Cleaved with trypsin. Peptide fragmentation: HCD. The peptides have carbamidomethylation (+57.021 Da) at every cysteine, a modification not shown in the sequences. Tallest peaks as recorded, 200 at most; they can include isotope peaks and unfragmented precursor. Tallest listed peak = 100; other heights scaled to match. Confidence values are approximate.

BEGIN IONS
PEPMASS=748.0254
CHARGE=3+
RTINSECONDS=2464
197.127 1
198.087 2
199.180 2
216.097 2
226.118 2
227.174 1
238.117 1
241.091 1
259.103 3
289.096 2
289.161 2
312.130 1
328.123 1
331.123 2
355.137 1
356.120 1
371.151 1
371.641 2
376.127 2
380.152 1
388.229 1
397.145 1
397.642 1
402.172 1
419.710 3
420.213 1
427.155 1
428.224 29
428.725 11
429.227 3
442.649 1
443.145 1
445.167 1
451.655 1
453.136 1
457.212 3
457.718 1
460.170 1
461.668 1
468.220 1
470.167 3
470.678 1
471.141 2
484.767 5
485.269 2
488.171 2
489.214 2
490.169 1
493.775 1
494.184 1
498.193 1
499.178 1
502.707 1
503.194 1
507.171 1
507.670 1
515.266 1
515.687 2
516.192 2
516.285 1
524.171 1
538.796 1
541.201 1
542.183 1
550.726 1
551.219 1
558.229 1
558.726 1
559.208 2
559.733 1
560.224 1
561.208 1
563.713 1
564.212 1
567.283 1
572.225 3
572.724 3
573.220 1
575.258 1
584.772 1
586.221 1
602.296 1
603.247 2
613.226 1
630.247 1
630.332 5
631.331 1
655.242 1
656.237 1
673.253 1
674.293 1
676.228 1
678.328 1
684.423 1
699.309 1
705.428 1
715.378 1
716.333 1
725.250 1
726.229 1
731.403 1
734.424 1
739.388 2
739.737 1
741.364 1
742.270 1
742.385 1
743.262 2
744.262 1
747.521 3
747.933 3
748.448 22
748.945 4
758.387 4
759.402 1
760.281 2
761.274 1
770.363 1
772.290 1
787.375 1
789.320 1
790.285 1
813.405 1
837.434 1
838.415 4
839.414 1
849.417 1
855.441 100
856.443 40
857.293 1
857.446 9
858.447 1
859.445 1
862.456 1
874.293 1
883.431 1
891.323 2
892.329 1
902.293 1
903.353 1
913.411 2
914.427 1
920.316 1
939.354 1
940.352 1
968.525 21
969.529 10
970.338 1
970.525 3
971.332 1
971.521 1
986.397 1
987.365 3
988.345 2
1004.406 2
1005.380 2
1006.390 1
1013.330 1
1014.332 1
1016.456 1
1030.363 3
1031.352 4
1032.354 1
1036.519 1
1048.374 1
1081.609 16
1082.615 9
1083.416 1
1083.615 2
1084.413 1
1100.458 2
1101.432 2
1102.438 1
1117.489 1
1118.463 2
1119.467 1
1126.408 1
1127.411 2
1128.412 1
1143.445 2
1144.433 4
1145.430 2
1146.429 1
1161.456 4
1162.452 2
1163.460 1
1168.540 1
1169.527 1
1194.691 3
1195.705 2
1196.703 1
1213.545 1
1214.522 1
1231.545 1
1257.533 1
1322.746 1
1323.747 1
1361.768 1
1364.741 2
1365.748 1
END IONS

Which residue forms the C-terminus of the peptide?
That is arginine (R).

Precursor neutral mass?
2241.054 Da, i.e. (m/z − 1.00728) × 3.

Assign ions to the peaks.
289.161 y2 | 388.229 y3 | 516.285 y4 | 630.332 y5 | 758.387 y6 | 855.441 y7 | 428.224 y7++ | 968.525 y8 | 484.767 y8++ | 1081.609 y9 | 1194.691 y10 | 1322.746 y11 | 259.103 b2 | 488.171 b4 | 559.208 b5 | 673.253 b6 | 760.281 b7 | 920.316 b8 | 1048.374 b9 | 1161.456 b10 | 741.364 y6-NH3 | 838.415 y7-NH3 | 419.710 y7-NH3++ | 241.091 b2-H2O | 355.137 b3-H2O | 356.120 b3-NH3 | 470.167 b4-H2O | 471.141 b4-NH3 | 541.201 b5-H2O | 542.183 b5-NH3 | 655.242 b6-H2O | 742.270 b7-H2O | 743.262 b7-NH3 | 1030.363 b9-H2O | 1031.352 b9-NH3 | 1143.445 b10-H2O | 1144.433 b10-NH3 | 198.087 internal TN-H2O | 199.180 internal II-CO | 216.097 internal TN | 226.118 internal PQ | 227.174 internal II | 289.096 internal CQ | 331.123 internal TND | 376.127 internal SCQ | 468.220 internal PQNQ | 489.214 internal SCQI | 490.169 internal NSCQ | 515.266 internal CQII | 567.283 internal PQNQV | 420.213 y7-NH3++ iso1 | 428.725 y7++ iso1 | 429.227 y7++ iso2 | 485.269 y8++ iso1 | 631.331 y5 iso1 | 744.262 b7-NH3 iso1 | 839.414 y7-NH3 iso1 | 856.443 y7 iso1 | 857.446 y7 iso2 | 858.447 y7 iso3 | 969.529 y8 iso1 | 970.525 y8 iso2 | 971.521 y8 iso3 | 1032.354 b9-NH3 iso1 | 1082.615 y9 iso1 | 1083.615 y9 iso2 | 1145.430 b10-NH3 iso1 | 1146.429 b10-NH3 iso2 | 1162.452 b10 iso1 | 1163.460 b10 iso2 | 1195.705 y10 iso1 | 1196.703 y10 iso2 | 1323.747 y11 iso1

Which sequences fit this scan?
(carb)-NTNDANSCQIIIPQNQVNR, 0.99

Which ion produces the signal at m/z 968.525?
The identity of the m/z 968.525 peak is y8: the last 8 residues (IPQNQVNR), charge 1+.